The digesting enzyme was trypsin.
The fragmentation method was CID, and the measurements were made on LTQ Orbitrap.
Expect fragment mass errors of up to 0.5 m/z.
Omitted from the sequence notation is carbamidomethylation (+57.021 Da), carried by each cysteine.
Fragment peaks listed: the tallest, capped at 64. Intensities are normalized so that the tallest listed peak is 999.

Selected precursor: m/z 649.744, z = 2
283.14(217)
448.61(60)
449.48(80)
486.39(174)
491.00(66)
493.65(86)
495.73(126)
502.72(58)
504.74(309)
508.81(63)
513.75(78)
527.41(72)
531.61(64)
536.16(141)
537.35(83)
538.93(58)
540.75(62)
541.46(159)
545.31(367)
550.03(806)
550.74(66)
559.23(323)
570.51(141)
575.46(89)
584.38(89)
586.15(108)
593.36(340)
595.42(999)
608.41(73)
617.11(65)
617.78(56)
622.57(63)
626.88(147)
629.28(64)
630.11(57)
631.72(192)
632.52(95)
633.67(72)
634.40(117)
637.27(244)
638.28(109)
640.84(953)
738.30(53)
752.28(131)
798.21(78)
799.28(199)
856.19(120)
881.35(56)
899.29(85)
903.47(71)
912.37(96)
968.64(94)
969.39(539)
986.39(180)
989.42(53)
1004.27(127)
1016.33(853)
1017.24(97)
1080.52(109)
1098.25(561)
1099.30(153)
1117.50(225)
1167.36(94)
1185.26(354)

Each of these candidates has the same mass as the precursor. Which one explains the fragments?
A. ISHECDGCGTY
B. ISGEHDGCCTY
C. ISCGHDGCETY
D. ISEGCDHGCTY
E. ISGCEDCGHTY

Candidate D, ISEGCDHGCTY. The number of matched b and y ions is 11 for A, 11 for B, 11 for C, 15 for D and 12 for E.

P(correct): 99%
Fragment ions: 283.14 [y2], 637.27 [y5], 752.28 [y6], 912.37 [y7], 969.39 [y8], 1098.25 [y9], 550.03 [y9^2], 1185.26 [y10], 593.36 [y10^2], 799.28 [b7], 856.19 [b8], 1016.33 [b9], 508.81 [b9^2], 1117.50 [b10], 559.23 [b10^2], 540.75 [y9-18^2], 1167.36 [y10-18], 584.38 [y10-18^2], 640.84 [precursor-18^2], 638.28 [y5 13C], 1017.24 [b9 13C], 1099.30 [y9 13C]